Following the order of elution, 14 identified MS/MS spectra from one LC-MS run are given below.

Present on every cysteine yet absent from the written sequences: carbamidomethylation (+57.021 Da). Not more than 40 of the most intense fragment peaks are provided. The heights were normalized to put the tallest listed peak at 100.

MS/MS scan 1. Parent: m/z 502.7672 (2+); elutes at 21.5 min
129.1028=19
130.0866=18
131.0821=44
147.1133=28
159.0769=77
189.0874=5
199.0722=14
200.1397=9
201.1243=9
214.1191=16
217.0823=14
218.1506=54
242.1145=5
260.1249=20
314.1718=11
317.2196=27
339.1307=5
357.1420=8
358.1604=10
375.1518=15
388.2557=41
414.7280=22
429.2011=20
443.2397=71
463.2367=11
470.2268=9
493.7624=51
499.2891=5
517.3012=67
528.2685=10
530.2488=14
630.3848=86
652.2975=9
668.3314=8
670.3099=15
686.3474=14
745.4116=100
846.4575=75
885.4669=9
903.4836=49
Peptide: TGTDLEAVAK
Confidence: 0.99
Cleavages seen: 9 of 9
What each peak is: 129.1028 -> y1-H2O; 130.0866 -> y1-NH3; 131.0821 -> a2; 147.1133 -> y1; 159.0769 -> b2; 189.0874 -> TD-CO internal; 199.0722 -> TD-H2O internal; 200.1397 -> y2-H2O; 201.1243 -> y2-NH3; 217.0823 -> TD internal; 218.1506 -> y2; 242.1145 -> b3-H2O; 260.1249 -> b3; 314.1718 -> LEA internal; 317.2196 -> y3; 357.1420 -> b4-H2O; 358.1604 -> DLE internal; 375.1518 -> b4; 388.2557 -> y4; 414.7280 -> y8-H2O 2+; 429.2011 -> DLEA internal; 443.2397 -> y9-H2O 2+; 470.2268 -> b5-H2O; 493.7624 -> parent-H2O 2+; 499.2891 -> y5-H2O; 517.3012 -> y5; 630.3848 -> y6; 670.3099 -> b7-H2O; 745.4116 -> y7; 846.4575 -> y8; 885.4669 -> y9-H2O; 903.4836 -> y9

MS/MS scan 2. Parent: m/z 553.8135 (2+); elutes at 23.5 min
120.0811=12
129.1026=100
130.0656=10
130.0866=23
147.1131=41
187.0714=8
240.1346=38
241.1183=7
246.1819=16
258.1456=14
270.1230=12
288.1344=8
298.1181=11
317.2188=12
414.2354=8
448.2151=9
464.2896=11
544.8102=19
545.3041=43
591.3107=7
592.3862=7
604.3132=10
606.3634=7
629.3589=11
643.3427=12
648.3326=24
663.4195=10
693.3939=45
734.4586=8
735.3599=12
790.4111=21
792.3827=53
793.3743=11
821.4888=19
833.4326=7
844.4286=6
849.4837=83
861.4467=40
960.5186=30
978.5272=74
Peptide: KEGVSAAFAVK
Confidence: 0.99
Cleavages seen: 8 of 10
What each peak is: 120.0811 -> Imm-F; 129.1026 -> y1-H2O; 130.0866 -> y1-NH3; 147.1131 -> y1; 187.0714 -> EG internal; 240.1346 -> b2-H2O; 241.1183 -> b2-NH3; 246.1819 -> y2; 258.1456 -> b2; 317.2188 -> y3; 414.2354 -> b4; 464.2896 -> y4; 544.8102 -> parent-H2O 2+; 545.3041 -> parent-NH3 2+; 606.3634 -> y6; 643.3427 -> b7; 693.3939 -> y7; 790.4111 -> b8; 844.4286 -> b9-NH3; 849.4837 -> y9; 861.4467 -> b9; 960.5186 -> b10; 978.5272 -> y10

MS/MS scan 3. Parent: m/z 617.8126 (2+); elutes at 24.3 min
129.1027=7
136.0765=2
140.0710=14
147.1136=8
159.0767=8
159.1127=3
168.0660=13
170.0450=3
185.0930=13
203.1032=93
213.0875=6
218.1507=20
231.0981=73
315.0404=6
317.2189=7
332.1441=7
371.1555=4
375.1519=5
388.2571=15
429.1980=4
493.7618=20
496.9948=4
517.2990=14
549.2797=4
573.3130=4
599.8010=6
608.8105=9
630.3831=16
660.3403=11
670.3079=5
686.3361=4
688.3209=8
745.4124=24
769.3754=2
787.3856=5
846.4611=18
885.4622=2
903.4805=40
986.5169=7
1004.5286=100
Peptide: TETGTDLEAVAK
Confidence: 0.99
Cleavages seen: 10 of 11
What each peak is: 129.1027 -> y1-H2O; 147.1136 -> y1; 159.0767 -> TG internal; 203.1032 -> a2; 213.0875 -> b2-H2O; 218.1507 -> y2; 231.0981 -> b2; 317.2189 -> y3; 332.1441 -> b3; 371.1555 -> b4-H2O; 375.1519 -> TGTD internal; 388.2571 -> y4; 429.1980 -> DLEA internal; 493.7618 -> y10-H2O 2+; 517.2990 -> y5; 608.8105 -> parent-H2O 2+; 630.3831 -> y6; 745.4124 -> y7; 846.4611 -> y8; 885.4622 -> y9-H2O; 903.4805 -> y9; 986.5169 -> y10-H2O; 1004.5286 -> y10

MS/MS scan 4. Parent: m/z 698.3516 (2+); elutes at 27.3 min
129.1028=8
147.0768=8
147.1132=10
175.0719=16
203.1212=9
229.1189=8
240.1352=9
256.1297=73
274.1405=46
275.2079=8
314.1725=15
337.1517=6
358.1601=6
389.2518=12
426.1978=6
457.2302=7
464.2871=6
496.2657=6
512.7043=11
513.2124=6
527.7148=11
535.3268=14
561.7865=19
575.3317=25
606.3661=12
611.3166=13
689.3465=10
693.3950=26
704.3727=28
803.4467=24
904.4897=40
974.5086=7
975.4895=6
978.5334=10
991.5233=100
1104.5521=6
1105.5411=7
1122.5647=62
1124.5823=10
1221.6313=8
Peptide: SSVMSTVEWNKK
Confidence: 0.99
Cleavages seen: 10 of 11
What each peak is: 129.1028 -> y1-H2O; 147.0768 -> a2; 147.1132 -> y1; 175.0719 -> b2; 229.1189 -> VE internal; 256.1297 -> b3-H2O; 274.1405 -> b3; 275.2079 -> y2; 389.2518 -> y3; 496.2657 -> y8 2+; 561.7865 -> y9 2+; 575.3317 -> y4; 611.3166 -> y10 2+; 689.3465 -> parent-H2O 2+; 704.3727 -> y5; 803.4467 -> y6; 904.4897 -> y7; 991.5233 -> y8; 1104.5521 -> y9-H2O; 1105.5411 -> y9-NH3; 1122.5647 -> y9; 1221.6313 -> y10

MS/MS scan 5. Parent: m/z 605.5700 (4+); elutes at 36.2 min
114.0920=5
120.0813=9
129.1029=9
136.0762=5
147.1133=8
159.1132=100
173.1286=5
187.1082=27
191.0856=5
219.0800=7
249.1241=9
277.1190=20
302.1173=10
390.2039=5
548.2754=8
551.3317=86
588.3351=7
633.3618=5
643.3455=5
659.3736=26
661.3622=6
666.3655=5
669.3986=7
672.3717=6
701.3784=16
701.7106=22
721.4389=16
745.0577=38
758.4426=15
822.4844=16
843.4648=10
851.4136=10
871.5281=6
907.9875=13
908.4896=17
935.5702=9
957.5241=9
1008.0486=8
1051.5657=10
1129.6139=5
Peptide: SVMSTVEWNKKEELVAEQAIK
Confidence: 0.99
Cleavages seen: 12 of 20
What each peak is: 129.1029 -> y1-H2O; 147.1133 -> y1; 159.1132 -> a2; 187.1082 -> b2; 191.0856 -> MS-CO internal; 219.0800 -> MS internal; 588.3351 -> y5; 659.3736 -> y6; 672.3717 -> y17 3+; 701.3784 -> y18 3+; 701.7106 -> y18 3+ M+1; 745.0577 -> y19 3+; 758.4426 -> y7; 843.4648 -> y14 2+; 871.5281 -> y8; 907.9875 -> y15 2+; 908.4896 -> y15 2+ M+1; 957.5241 -> y16 2+; 1008.0486 -> y17 2+; 1051.5657 -> y18 2+; 1129.6139 -> y10

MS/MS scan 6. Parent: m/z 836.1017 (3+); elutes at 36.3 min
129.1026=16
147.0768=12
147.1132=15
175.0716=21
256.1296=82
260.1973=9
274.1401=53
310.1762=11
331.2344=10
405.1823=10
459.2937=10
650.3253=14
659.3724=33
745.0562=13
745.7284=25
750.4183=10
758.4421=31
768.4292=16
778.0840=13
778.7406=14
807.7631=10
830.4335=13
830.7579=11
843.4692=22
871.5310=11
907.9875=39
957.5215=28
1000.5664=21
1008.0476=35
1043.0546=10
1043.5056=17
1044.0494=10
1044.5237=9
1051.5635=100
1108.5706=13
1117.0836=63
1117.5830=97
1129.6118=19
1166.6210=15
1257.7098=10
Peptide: SSVMSTVEWNKKEELVAEQAIK
Confidence: 0.99
Cleavages seen: 17 of 21
What each peak is: 129.1026 -> y1-H2O; 147.0768 -> a2; 147.1132 -> y1; 175.0716 -> b2; 256.1296 -> b3-H2O; 260.1973 -> y2; 274.1401 -> b3; 331.2344 -> y3; 405.1823 -> b4; 459.2937 -> y4; 659.3724 -> y6; 745.0562 -> y19 3+; 758.4421 -> y7; 778.0840 -> y20 3+; 830.4335 -> parent-NH3 3+; 843.4692 -> y14 2+; 871.5310 -> y8; 907.9875 -> y15 2+; 957.5215 -> y16 2+; 1000.5664 -> y9; 1008.0476 -> y17 2+; 1043.0546 -> y18-NH3 2+; 1051.5635 -> y18 2+; 1108.5706 -> y19-NH3 2+; 1117.0836 -> y19 2+; 1117.5830 -> y19 2+ M+1; 1129.6118 -> y10; 1166.6210 -> y20 2+; 1257.7098 -> y11

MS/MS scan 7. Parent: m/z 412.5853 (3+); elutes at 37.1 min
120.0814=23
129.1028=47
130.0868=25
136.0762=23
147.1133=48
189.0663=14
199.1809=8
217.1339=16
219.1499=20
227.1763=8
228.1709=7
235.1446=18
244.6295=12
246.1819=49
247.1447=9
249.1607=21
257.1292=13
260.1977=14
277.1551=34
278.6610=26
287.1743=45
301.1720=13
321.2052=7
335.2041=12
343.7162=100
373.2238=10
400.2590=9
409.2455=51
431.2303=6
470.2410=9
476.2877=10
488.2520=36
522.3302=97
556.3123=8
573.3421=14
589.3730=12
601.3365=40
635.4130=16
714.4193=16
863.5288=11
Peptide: PFKDIILYVK
Confidence: 0.99
Cleavages seen: 7 of 9
What each peak is: 120.0814 -> Imm-F; 129.1028 -> y1-H2O; 130.0868 -> y1-NH3; 136.0762 -> Imm-Y; 147.1133 -> y1; 199.1809 -> II-CO internal; 217.1339 -> a2; 227.1763 -> II internal; 228.1709 -> y2-H2O; 244.6295 -> b4 2+; 246.1819 -> y2; 249.1607 -> LY-CO internal; 277.1551 -> LY internal; 301.1720 -> b5 2+; 373.2238 -> b3; 409.2455 -> y3; 470.2410 -> b4-H2O; 488.2520 -> b4; 522.3302 -> y4; 573.3421 -> a5; 601.3365 -> b5; 635.4130 -> y5; 714.4193 -> b6; 863.5288 -> y7

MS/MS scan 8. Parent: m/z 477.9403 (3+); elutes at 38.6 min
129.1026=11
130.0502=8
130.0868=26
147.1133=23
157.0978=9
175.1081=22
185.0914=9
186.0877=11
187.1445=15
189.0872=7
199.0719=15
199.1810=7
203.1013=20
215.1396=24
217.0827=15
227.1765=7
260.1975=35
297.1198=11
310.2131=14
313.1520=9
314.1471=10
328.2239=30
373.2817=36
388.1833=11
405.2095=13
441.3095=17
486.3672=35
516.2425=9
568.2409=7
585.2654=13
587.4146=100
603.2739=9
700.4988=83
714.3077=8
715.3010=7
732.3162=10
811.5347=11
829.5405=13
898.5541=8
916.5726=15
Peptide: TTQGQSELTLLLK
Confidence: 0.99
Cleavages seen: 10 of 12
What each peak is: 129.1026 -> y1-H2O; 130.0868 -> y1-NH3; 147.1133 -> y1; 175.1081 -> a2; 185.0914 -> b2-H2O; 186.0877 -> QG internal; 187.1445 -> y3 2+; 189.0872 -> SE-CO internal; 199.0719 -> SE-H2O internal; 199.1810 -> LL-CO internal; 203.1013 -> b2; 215.1396 -> LT internal; 217.0827 -> SE internal; 227.1765 -> LL internal; 260.1975 -> y2; 310.2131 -> LTL-H2O internal; 313.1520 -> b3-H2O; 314.1471 -> QGQ internal; 328.2239 -> LTL internal; 373.2817 -> y3; 388.1833 -> b4; 441.3095 -> LTLL internal; 486.3672 -> y4; 516.2425 -> b5; 585.2654 -> b6-H2O; 587.4146 -> y5; 603.2739 -> b6; 700.4988 -> y6; 714.3077 -> b7-H2O; 732.3162 -> b7; 811.5347 -> y7-H2O; 829.5405 -> y7; 898.5541 -> y8-H2O; 916.5726 -> y8

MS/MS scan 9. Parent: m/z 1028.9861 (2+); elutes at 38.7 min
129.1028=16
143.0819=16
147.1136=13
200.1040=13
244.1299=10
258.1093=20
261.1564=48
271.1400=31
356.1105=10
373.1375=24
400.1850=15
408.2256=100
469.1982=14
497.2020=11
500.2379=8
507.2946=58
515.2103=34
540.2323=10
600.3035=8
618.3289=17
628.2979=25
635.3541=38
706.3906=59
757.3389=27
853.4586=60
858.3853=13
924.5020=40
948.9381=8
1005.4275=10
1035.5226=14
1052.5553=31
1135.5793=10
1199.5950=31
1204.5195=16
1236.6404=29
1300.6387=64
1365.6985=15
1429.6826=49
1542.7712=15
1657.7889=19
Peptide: AAQEDLETM[Oxidation]QAFAQVFNK
Confidence: 0.99
Cleavages seen: 16 of 17
What each peak is: 129.1028 -> y1-H2O; 143.0819 -> b2; 147.1136 -> y1; 200.1040 -> AQ internal; 244.1299 -> y2-NH3; 258.1093 -> QE internal; 261.1564 -> y2; 271.1400 -> b3; 373.1375 -> QED internal; 400.1850 -> b4; 408.2256 -> y3; 497.2020 -> b5-H2O; 507.2946 -> y4; 515.2103 -> b5; 600.3035 -> y10 2+; 618.3289 -> y5-NH3; 628.2979 -> b6; 635.3541 -> y5; 706.3906 -> y6; 757.3389 -> b7; 853.4586 -> y7; 858.3853 -> b8; 924.5020 -> y8; 948.9381 -> y16-H2O 2+; 1005.4275 -> b9; 1035.5226 -> y9-NH3; 1052.5553 -> y9; 1199.5950 -> y10; 1204.5195 -> b11; 1236.6404 -> y11-CH4SO; 1300.6387 -> y11; 1429.6826 -> y12; 1542.7712 -> y13; 1657.7889 -> y14

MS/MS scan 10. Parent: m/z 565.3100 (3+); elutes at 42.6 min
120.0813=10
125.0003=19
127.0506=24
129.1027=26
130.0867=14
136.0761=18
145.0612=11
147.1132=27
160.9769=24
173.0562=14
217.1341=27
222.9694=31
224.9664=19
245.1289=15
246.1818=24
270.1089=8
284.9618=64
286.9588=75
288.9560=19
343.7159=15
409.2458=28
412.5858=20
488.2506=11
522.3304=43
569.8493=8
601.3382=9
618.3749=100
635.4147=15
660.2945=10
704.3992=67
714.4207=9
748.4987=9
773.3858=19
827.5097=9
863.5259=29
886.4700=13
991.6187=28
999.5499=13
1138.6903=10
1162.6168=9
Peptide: [Carbamyl]-SRGDPFKDIILYVK
Confidence: 0.90
Cleavages seen: 11 of 13
What each peak is: 120.0813 -> Imm-F; 129.1027 -> y1-H2O; 130.0867 -> y1-NH3; 136.0761 -> Imm-Y; 145.0612 -> GD-CO internal; 147.1132 -> y1; 173.0562 -> GD internal; 217.1341 -> PF-CO internal; 245.1289 -> PF internal; 246.1818 -> y2; 270.1089 -> GDP internal; 409.2458 -> y3; 488.2506 -> DPFK internal; 522.3304 -> y4; 569.8493 -> y9 2+; 601.3382 -> PFKDI internal; 618.3749 -> y10 2+; 635.4147 -> y5; 704.3992 -> y12 2+; 714.4207 -> PFKDII internal; 748.4987 -> y6; 863.5259 -> y7; 991.6187 -> y8; 1138.6903 -> y9

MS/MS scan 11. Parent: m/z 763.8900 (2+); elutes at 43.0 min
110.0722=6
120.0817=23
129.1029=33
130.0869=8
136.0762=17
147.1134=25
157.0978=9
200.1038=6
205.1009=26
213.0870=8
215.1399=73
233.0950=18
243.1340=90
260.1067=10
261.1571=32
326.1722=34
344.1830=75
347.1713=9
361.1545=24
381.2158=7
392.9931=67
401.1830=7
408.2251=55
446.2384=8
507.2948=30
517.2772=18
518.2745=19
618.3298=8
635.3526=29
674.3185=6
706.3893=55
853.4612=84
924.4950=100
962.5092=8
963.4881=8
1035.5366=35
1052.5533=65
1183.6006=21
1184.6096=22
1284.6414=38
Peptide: LETMQAFAQVFNK
Confidence: 0.99
Cleavages seen: 11 of 12
What each peak is: 120.0817 -> Imm-F; 129.1029 -> y1-H2O; 130.0869 -> y1-NH3; 147.1134 -> y1; 200.1038 -> QA internal; 205.1009 -> TM-CO internal; 215.1399 -> a2; 233.0950 -> TM internal; 243.1340 -> b2; 260.1067 -> MQ internal; 261.1571 -> y2; 326.1722 -> b3-H2O; 344.1830 -> b3; 347.1713 -> QAF internal; 361.1545 -> TMQ internal; 408.2251 -> y3; 446.2384 -> FAQV internal; 507.2948 -> y4; 618.3298 -> y5-NH3; 635.3526 -> y5; 674.3185 -> b6; 706.3893 -> y6; 853.4612 -> y7; 924.4950 -> y8; 1035.5366 -> y9-NH3; 1052.5533 -> y9; 1183.6006 -> y10; 1184.6096 -> y10 M+1; 1284.6414 -> y11

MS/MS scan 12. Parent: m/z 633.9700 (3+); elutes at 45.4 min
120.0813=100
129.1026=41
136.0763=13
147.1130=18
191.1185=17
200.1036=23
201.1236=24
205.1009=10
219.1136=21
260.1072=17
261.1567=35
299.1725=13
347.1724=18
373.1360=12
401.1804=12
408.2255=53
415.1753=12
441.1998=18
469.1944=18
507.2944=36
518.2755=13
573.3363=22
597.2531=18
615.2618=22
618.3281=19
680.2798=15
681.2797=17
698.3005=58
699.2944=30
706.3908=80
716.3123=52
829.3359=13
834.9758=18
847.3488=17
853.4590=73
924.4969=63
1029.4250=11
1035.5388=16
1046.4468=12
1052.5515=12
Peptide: QEDLETMQAFAQVFNK as its M+1 isotope
Confidence: 0.90
Cleavages seen: 11 of 15
What each peak is: 120.0813 -> Imm-F; 129.1026 -> y1-H2O; 147.1130 -> y1; 191.1185 -> AF-CO internal; 200.1036 -> QA internal; 219.1136 -> AF internal; 260.1072 -> MQ internal; 261.1567 -> y2; 299.1725 -> AQV internal; 347.1724 -> QAF internal; 373.1360 -> b3; 408.2255 -> y3; 469.1944 -> b4-NH3; 507.2944 -> y4; 597.2531 -> b5-H2O; 615.2618 -> b5; 618.3281 -> y5-NH3; 698.3005 -> b6-H2O; 706.3908 -> y6; 716.3123 -> b6; 829.3359 -> b7-H2O; 847.3488 -> b7; 853.4590 -> y7; 924.4969 -> y8; 1029.4250 -> b9-NH3; 1046.4468 -> b9; 1052.5515 -> y9

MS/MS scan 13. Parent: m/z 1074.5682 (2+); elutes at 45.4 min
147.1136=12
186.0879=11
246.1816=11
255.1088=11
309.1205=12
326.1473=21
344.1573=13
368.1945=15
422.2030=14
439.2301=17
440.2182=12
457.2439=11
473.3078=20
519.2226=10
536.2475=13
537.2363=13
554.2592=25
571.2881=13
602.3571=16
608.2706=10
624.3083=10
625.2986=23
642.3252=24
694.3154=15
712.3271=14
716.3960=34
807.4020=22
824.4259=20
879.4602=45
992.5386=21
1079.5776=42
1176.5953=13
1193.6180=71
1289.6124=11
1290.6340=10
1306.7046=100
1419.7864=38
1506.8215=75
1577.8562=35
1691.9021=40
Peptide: ANGTLNASILNSLYNENLVK
Confidence: 0.99
Cleavages seen: 16 of 19
What each peak is: 147.1136 -> y1; 186.0879 -> b2; 246.1816 -> y2; 326.1473 -> b4-H2O; 344.1573 -> b4; 439.2301 -> b5-H2O; 440.2182 -> b5-NH3; 457.2439 -> b5; 473.3078 -> y4; 554.2592 -> b6-NH3; 571.2881 -> b6; 602.3571 -> y5; 624.3083 -> b7-H2O; 625.2986 -> b7-NH3; 642.3252 -> b7; 712.3271 -> b8-NH3; 716.3960 -> y6; 824.4259 -> b9-H2O; 879.4602 -> y7; 992.5386 -> y8; 1079.5776 -> y9; 1176.5953 -> y10-NH3; 1193.6180 -> y10; 1306.7046 -> y11; 1419.7864 -> y12; 1506.8215 -> y13; 1577.8562 -> y14; 1691.9021 -> y15

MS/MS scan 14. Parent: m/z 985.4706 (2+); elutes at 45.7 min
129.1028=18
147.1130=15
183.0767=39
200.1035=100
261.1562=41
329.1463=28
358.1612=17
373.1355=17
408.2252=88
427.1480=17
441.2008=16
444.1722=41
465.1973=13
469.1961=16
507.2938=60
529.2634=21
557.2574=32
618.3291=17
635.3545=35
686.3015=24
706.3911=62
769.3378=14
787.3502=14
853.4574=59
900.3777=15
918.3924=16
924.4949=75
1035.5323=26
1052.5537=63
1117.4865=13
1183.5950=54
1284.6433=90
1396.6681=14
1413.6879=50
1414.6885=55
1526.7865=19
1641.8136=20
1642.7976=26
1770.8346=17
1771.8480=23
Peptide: AQEDLETMQAFAQVFNK
Confidence: 0.99
Cleavages seen: 15 of 16
What each peak is: 129.1028 -> y1-H2O; 147.1130 -> y1; 183.0767 -> b2-NH3; 200.1035 -> b2; 261.1562 -> y2; 329.1463 -> b3; 358.1612 -> EDL internal; 373.1355 -> QED internal; 408.2252 -> y3; 427.1480 -> b4-NH3; 444.1722 -> b4; 507.2938 -> y4; 529.2634 -> a5; 557.2574 -> b5; 618.3291 -> y5-NH3; 635.3545 -> y5; 686.3015 -> b6; 706.3911 -> y6; 769.3378 -> b7-H2O; 787.3502 -> b7; 853.4574 -> y7; 900.3777 -> b8-H2O; 918.3924 -> b8; 924.4949 -> y8; 1035.5323 -> y9-NH3; 1052.5537 -> y9; 1117.4865 -> b10; 1183.5950 -> y10; 1284.6433 -> y11; 1396.6681 -> y12-NH3; 1413.6879 -> y12; 1414.6885 -> y12 M+1; 1770.8346 -> y15; 1771.8480 -> y15 M+1

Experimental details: The sample was sourced from Homo sapiens. Fragmentation | HCD.